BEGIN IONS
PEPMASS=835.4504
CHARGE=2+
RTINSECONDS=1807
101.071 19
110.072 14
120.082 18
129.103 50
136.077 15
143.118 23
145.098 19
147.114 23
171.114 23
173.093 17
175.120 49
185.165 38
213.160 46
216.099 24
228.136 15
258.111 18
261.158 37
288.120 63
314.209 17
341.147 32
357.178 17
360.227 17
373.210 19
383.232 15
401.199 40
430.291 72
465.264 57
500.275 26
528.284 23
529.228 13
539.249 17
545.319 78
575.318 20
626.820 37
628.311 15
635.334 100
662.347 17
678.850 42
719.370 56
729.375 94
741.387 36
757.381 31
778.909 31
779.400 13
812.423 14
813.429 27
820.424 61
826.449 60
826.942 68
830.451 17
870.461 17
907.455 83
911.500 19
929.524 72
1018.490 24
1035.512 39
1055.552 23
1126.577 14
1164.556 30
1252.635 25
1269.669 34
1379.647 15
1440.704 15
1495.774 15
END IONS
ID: IVTSPQDVAVDDVRR
Estimated confidence: confident
Chemical formula: C70H120N22O25
Precursor mass error: +4.0 ppm
Precursor neutral mass: 1668.886 Da
Peak assignments: 101.071 imm Q; 143.118 internal VA-CO; 171.114 internal VA; 175.120 y(1); 185.165 a(2); 213.160 b(2); 314.209 b(3); 341.147 internal PQD; 383.232 b(4)-H2O; 430.291 y(3); 465.264 y(8) 2+; 545.319 y(4); 626.820 y(11)-NH3 2+; 635.334 y(11) 2+; 678.850 y(12) 2+; 729.375 y(13) 2+; 741.387 b(7); 778.909 y(14) 2+; 813.429 y(7)-NH3; 826.449 prec-H2O 2+; 826.942 prec-NH3 2+; 830.451 y(7); 929.524 y(8); 1252.635 y(11)-NH3; 1269.669 y(11); 1440.704 y(13)-NH3; 1495.774 b(14)

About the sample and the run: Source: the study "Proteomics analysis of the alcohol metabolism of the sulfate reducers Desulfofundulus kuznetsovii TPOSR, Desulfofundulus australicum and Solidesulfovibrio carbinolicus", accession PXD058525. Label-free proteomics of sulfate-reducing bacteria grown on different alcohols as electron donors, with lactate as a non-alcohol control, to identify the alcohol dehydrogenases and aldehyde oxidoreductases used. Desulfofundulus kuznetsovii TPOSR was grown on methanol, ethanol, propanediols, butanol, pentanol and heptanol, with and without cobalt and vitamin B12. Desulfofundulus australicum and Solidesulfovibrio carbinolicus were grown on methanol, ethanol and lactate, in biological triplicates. Recorded for this sample: material: cells; genotype: wild type; treatment: electron donor: methanol; dose: 20 mM; medium: sulfate basal medium with cobalt and vitamin B12; time: mid-exponential phase. Proteins were cut into peptides with trypsin. How were the spectra acquired? On Orbitrap Exploris 480, using HCD.